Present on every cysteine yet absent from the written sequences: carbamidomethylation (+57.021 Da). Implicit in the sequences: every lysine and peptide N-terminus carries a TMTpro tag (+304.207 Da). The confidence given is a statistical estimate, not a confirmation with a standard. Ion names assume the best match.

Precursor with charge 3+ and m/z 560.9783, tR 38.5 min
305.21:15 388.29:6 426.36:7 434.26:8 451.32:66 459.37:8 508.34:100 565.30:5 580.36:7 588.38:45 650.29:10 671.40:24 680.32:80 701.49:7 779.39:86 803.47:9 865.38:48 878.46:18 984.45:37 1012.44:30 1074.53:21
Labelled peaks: 305.21 is tag ion, 434.26 is b1, 451.32 is y1, 565.30 is b2, 588.38 is y2, 680.32 is b3, 779.39 is b4, 803.47 is y4, 878.46 is b5
Peptide call: EMDVVSQHK, secure
PTMs: only the fixed ones; Monoisotopic mass: 1679.9162 Da; Error: -1.9 ppm; Explained intensity: 52%; Bonds covered: 7 of 8; Protein's organism: Homo sapiens; Residues whose order the peaks leave open: S6-Q7

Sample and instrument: The sample originates from Homo sapiens. Conditions of this sample: run type: fraction series; extract: whole proteome (no phospho-enrichment); tmt channels: vehicle (DMSO) or ALK inhibitor (AL1), monoculture or coculture with fibroblasts, 4 replicates each; fraction: 11. Enzyme used for proteolysis: trypsin. These spectra were measured on Q Exactive.